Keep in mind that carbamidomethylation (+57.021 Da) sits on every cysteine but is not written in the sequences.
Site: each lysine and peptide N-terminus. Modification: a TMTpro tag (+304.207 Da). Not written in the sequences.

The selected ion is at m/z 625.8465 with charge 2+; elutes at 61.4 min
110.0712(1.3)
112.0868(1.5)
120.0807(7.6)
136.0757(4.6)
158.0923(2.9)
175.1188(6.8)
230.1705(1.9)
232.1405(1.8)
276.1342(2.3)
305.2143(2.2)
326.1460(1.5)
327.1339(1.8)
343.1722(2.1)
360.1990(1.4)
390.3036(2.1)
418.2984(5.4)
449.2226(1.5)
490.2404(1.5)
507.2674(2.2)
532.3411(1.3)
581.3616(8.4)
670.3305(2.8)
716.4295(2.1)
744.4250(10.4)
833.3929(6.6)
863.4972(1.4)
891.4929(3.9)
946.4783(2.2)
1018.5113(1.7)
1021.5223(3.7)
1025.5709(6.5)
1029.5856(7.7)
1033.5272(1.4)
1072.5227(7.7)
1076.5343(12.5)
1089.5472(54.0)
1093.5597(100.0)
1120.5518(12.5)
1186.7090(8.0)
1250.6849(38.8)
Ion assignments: 112.0868 -> Imm-R-NH3 | 120.0807 -> Imm-F | 136.0757 -> Imm-Y | 158.0923 -> y1-NH3 | 175.1188 -> y1 | 232.1405 -> y2 | 305.2143 -> cleaved tag | 343.1722 -> y3-NH3 | 360.1990 -> y3 | 390.3036 -> a1 | 418.2984 -> b1 | 490.2404 -> y4-NH3 | 507.2674 -> y4 | 581.3616 -> b2 | 670.3305 -> y5 | 716.4295 -> a3 | 744.4250 -> b3 | 833.3929 -> y6 | 863.4972 -> a4 | 891.4929 -> b4 | 1250.6849 -> precursor
Sequences that fit:
#1 LYYFQGR (almost certain, 99%)
Modified residues: only the fixed ones
Formula: C54[13C]7H88N12[15N]2O14
Calculated monoisotopic mass: 1249.6780 Da
Intensity explained: 34%
Bonds covered: 6 of 6
Observed mass: 1249.678 Da
Order not shown by the fragments: none

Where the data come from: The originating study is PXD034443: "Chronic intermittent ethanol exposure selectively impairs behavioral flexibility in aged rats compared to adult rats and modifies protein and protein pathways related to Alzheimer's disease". Sample from Rattus norvegicus. Sample details: material: hippocampus; time: aged (70 weeks old at start); tmt mix: ethanol gavage and water gavage rats; fraction: 5. The protease used was trypsin. The experiment used Q Exactive HF as its mass spectrometer.